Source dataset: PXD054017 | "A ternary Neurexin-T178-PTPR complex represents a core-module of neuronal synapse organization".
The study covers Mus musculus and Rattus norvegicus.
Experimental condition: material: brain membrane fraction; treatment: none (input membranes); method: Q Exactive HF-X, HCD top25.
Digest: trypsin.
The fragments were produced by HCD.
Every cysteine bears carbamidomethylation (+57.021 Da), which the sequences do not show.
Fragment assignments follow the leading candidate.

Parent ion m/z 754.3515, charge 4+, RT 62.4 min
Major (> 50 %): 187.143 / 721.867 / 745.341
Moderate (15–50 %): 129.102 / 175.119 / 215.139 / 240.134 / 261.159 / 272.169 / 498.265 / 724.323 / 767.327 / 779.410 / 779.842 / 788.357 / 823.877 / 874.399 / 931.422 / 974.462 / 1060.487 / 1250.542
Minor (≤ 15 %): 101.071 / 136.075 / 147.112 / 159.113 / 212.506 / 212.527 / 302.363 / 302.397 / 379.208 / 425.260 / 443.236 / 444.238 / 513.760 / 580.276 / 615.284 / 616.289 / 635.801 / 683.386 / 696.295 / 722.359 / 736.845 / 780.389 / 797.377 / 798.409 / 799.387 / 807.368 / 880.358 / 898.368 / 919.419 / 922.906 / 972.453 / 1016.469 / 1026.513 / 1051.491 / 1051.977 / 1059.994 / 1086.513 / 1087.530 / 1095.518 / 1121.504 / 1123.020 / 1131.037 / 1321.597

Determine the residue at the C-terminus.
R, arginine.

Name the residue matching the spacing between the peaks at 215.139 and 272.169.
Gap 57.030: glycine (G), residue mass 57.021.

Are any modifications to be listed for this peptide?
Reportable modification: yes; oxidation on M7.

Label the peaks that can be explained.
y1	175.119
y3	425.260
y6	779.410
y10++	580.276
y12++	724.323
y13++	788.357
y14++	823.877
y15++	874.399
y16++	931.422
y18++	1016.469
y19++	1059.994
y20++	1095.518
y21++	1131.037
b2	215.139
b3	272.169
b5	444.238
y11-NH3++	635.801
y13-NH3++	779.842
y16-NH3++	922.906
y19-NH3++	1051.491
y20-H2O++	1086.513
b8-H2O	807.368
b13-NH3	1250.542
a2	187.143
immonium Q	101.071
immonium Y	136.075
y19-NH3++ isotope	1051.977
y19++ isotope	1060.487

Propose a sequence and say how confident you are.
1. TIGATYM(ox)AASGLNTAQCQEGGHPQEHLR - high

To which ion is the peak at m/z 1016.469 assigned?
m/z 1016.469 = y18++; the last 18 residues (GLNTAQCQEGGHPQEHLR), charge 2+.

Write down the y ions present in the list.
y1, y3, y6, y10, y12, y13, y14, y15, y16, y18, y19, y20 and y21.

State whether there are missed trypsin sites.
No missed sites.